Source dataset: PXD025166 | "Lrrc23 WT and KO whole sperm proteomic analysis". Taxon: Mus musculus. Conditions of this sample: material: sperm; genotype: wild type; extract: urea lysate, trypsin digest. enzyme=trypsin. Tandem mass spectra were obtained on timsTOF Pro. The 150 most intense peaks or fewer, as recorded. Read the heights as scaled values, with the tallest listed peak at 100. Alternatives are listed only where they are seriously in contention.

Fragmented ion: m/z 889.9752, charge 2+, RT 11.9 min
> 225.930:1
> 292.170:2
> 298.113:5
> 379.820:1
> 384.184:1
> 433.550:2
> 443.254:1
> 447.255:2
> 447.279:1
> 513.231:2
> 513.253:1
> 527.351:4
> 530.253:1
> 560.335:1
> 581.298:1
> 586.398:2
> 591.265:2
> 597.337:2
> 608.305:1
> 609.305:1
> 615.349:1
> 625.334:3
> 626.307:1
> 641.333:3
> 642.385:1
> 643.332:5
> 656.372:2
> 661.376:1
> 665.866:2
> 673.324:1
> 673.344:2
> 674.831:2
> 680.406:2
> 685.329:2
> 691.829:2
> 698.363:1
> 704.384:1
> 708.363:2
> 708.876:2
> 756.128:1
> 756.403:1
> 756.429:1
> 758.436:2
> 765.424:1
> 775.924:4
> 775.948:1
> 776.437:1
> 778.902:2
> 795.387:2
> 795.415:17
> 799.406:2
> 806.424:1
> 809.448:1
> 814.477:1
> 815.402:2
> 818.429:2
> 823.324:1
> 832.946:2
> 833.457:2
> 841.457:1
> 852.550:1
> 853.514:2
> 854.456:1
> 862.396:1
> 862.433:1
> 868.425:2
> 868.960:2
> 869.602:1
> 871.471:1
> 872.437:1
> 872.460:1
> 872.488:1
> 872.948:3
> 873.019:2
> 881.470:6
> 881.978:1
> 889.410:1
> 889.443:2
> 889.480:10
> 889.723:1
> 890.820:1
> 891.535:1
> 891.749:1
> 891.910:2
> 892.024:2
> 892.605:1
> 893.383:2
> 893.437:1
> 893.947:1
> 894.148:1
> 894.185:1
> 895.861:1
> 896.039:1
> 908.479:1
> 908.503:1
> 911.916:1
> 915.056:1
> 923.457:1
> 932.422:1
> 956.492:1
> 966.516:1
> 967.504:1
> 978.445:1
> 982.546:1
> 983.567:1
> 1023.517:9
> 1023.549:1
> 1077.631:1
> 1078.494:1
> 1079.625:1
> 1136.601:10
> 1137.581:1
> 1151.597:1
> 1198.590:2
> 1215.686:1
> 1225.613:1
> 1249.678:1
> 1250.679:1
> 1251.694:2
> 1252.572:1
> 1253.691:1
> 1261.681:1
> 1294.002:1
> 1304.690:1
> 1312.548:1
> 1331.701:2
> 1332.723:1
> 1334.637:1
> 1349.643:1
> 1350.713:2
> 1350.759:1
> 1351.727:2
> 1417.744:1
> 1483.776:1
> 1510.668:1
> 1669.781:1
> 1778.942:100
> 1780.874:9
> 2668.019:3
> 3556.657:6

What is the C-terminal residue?
R (arginine).

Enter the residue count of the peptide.
Residues: 16.

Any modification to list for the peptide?
Yes. Modification list: carbamidomethylation on the N-terminus.

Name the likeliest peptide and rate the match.
(cam)-GNSLTLIDLPGHESLR - 85%

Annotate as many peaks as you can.
795.415 -> y7, 1136.601 -> y10, 1023.517 -> y9, 881.470 -> precursor-NH3^2, 298.113 -> b3-H2O, 643.332 -> b6, 775.924 -> y14^2, 625.334 -> b6-H2O, 641.333 -> y5, 1351.727 -> y12+i, 832.946 -> y15^2, 513.231 -> b5-NH3, 1350.713 -> y12, 1249.678 -> y11, 881.978 -> precursor-NH3^2+i, 967.504 -> b9-NH3, 1332.723 -> y12-H2O, 698.363 -> y6, 908.503 -> y8, 756.429 -> b7, 1250.679 -> y11+i, 530.253 -> b5, 626.307 -> b6-NH3, 966.516 -> b9-H2O

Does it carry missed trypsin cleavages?
Zero.

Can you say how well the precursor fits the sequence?
Calculated m/z: 889.9734; error: +2.0 ppm.

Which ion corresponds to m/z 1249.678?
Identity of m/z 1249.678: y11 - the last 11 residues (LIDLPGHESLR), charge 1+.

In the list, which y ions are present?
y5, y6, y7, y8, y9, y10, y11, y12, y14 and y15.